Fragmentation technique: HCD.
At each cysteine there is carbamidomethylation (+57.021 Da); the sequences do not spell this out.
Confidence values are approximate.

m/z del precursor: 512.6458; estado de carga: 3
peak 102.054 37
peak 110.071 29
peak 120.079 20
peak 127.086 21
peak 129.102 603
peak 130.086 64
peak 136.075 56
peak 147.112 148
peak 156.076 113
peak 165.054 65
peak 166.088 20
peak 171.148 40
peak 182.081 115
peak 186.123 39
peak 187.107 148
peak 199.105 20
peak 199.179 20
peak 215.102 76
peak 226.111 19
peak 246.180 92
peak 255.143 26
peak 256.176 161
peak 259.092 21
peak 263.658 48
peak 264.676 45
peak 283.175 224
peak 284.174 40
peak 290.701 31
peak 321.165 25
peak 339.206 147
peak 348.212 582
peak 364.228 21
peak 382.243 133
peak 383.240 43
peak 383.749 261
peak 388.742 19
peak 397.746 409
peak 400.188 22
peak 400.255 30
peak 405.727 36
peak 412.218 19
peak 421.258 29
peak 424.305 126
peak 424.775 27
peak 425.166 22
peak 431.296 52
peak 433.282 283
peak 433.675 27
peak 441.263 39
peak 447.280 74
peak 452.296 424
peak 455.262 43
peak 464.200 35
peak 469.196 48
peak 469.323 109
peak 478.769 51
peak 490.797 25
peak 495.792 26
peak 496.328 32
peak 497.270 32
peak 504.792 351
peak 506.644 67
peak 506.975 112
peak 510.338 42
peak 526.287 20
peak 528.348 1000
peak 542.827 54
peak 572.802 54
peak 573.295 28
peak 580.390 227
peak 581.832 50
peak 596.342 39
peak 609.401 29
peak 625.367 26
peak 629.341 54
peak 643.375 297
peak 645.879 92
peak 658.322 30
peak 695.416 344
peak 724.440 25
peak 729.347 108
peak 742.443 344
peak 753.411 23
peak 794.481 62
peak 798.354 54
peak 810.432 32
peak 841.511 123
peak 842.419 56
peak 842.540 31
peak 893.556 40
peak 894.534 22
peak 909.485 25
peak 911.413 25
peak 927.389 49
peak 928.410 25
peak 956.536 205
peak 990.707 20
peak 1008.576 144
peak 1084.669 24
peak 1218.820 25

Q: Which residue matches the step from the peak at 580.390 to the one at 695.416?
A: Spacing 115.026 -> aspartate (D), residue mass 115.027.

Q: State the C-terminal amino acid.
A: Lysine, written K.

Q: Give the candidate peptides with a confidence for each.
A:
* RVPVKDVVDPGKVK [0.99]

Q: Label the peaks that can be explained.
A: {"y5+": 528.348, "y1-H2O+": 129.102, "b6++": 348.212, "b4+": 452.296, "b7++": 397.746, "b9++": 504.792, "b6+": 695.416, "y7+": 742.443, "y6+": 643.375, "b5+": 580.390, "int. PGK": 283.175, "y9+": 956.536, "b2+": 256.176, "y1+": 147.112, "int. DV-CO": 187.107, "b6-H2O++": 339.206, "b9+": 1008.576, "int. PGKV": 382.243, "a4+": 424.305, "y8+": 841.511, "precursor-NH3+++": 506.975, "y2+": 246.180, "b12++": 645.879, "int. DV": 215.102, "b8++": 447.280, "precursor-H2O+++": 506.644, "y1-NH3+": 130.086, "b7+": 794.481, "y4+": 431.296, "y9++": 478.769, "b11++": 581.832, "y5++": 264.676, "b8+": 893.556, "int. GK": 186.123, "b5++": 290.701, "y8++": 421.258, "b9-H2O++": 495.792, "y6-H2O+": 625.367, "b2-NH3++": 120.079, "b7-H2O++": 388.742}